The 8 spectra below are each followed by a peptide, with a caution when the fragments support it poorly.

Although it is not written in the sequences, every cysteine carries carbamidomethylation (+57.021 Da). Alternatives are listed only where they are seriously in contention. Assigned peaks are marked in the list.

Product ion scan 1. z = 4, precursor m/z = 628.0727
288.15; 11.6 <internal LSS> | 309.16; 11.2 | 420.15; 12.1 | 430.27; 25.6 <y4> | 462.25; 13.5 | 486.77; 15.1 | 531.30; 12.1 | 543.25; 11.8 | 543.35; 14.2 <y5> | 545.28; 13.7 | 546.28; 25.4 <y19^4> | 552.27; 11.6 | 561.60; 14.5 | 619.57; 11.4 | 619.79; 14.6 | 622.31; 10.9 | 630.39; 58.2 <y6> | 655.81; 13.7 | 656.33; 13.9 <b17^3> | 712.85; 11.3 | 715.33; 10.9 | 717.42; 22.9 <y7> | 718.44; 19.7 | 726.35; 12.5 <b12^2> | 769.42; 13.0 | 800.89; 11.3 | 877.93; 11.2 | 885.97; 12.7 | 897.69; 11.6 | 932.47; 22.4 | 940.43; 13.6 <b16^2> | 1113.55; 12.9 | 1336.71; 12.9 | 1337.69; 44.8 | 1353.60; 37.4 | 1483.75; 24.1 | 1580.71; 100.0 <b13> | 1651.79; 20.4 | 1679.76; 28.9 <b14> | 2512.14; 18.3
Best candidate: GNRECEQILHDVEVLSSLALAR (confidence 0.90)

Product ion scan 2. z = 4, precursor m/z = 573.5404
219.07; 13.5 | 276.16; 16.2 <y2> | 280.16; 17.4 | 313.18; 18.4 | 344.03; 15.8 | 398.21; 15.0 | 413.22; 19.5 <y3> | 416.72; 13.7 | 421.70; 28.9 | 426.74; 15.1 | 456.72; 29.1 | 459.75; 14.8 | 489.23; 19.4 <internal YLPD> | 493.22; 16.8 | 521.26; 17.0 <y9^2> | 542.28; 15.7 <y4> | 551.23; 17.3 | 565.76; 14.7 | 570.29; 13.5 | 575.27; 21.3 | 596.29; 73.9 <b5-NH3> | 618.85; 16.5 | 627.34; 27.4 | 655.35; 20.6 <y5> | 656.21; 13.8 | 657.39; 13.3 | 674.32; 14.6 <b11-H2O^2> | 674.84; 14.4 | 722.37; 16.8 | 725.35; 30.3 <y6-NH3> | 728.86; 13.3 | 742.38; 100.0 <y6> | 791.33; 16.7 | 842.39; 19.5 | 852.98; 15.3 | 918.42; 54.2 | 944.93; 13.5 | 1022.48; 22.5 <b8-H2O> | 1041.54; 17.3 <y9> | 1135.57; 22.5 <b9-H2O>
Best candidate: QPLHHYTYLPDALSLEHTR (confidence 0.90)

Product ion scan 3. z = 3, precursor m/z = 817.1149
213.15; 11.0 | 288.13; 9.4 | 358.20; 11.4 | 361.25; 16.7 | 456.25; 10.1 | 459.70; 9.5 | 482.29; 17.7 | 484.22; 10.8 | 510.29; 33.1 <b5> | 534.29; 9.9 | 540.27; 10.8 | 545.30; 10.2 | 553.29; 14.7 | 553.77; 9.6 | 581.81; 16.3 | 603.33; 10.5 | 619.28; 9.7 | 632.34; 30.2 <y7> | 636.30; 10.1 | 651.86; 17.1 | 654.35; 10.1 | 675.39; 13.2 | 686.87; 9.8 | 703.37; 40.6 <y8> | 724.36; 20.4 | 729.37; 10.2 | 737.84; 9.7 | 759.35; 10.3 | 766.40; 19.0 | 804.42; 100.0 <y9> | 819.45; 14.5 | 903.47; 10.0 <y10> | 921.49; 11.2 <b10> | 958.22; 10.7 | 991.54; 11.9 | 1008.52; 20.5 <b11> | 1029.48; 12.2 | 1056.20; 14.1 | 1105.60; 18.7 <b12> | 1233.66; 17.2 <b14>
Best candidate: LEGPLPASGVSPGAIVTVTATGQAAGK (confidence 0.90)

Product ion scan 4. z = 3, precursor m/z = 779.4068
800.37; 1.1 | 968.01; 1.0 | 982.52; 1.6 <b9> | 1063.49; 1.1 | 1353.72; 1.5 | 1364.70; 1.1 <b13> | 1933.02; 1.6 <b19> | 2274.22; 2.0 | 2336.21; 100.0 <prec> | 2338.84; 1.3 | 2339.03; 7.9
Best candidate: M[Oxidation]ERPGPGIKPGEVVATSPLPCK (confidence 0.55) or anything else (confidence 0.45)

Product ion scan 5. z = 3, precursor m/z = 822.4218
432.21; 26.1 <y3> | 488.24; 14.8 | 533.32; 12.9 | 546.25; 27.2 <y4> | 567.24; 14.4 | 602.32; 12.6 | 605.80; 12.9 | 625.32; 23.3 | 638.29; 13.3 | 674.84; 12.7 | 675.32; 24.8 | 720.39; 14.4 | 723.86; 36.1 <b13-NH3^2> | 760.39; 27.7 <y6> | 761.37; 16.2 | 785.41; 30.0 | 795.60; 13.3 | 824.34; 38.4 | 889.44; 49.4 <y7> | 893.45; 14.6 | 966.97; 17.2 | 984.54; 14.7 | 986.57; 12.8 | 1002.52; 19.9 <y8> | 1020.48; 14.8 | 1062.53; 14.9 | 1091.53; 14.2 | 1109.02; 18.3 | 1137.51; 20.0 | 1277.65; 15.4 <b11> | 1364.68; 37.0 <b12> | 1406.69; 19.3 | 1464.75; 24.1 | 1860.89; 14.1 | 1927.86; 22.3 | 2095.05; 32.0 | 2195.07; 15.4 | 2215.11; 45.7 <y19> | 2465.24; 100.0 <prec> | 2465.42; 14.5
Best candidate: IHSINLHNFSNSVLETLNEQR (confidence 0.90)

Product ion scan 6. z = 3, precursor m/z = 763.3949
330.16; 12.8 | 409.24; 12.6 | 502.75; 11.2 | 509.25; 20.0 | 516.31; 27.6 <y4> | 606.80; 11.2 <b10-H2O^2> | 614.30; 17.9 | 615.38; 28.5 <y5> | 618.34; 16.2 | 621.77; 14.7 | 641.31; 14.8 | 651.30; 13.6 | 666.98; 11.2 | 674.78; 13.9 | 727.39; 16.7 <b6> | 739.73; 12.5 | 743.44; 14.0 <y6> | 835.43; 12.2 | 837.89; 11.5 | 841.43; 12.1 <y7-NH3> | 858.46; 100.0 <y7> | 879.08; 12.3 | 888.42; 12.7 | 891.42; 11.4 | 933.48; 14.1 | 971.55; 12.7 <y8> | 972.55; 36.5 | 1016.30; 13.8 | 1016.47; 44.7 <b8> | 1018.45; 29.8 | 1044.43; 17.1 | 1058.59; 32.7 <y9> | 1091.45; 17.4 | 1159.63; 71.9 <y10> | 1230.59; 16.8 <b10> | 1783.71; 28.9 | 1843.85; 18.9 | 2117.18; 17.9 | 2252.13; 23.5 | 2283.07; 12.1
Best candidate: NELKEICELTSIDQVVLER (confidence 0.99)

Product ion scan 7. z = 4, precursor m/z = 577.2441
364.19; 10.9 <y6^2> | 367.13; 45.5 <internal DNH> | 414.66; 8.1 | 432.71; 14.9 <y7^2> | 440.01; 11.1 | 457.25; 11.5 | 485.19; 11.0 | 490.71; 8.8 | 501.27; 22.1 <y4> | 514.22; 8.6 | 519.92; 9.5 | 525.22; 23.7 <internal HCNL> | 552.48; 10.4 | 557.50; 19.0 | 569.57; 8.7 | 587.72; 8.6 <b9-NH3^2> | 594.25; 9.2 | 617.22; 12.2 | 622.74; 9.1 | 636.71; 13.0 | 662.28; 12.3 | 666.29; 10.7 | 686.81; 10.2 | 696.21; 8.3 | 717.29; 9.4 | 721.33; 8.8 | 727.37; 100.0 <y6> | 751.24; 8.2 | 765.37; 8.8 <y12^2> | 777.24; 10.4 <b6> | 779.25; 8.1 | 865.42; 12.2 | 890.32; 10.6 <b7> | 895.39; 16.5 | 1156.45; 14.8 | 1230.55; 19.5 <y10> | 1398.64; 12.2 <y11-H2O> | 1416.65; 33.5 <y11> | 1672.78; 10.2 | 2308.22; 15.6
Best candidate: MM[Oxidation]SHCNLWDNHHPETPQR (confidence 0.45) or M[Oxidation]MSHCNLWDNHHPETPQR (confidence 0.40)
The fragments leave the site open.

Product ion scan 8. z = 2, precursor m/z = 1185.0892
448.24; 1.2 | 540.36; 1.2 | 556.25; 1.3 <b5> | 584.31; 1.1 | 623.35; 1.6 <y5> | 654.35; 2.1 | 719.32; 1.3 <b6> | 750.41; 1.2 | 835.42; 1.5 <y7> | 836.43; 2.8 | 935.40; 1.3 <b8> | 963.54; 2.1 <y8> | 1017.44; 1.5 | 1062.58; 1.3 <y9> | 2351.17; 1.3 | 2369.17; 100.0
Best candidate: [Acetyl]-AAELEYESVLCVKPDVSVYR (confidence 0.90)

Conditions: Species sampled: Mus musculus. Protease for the digest: trypsin. The mass spectrometer used for acquisition was timsTOF Pro. Note that fragments of known charge are reported as if singly charged.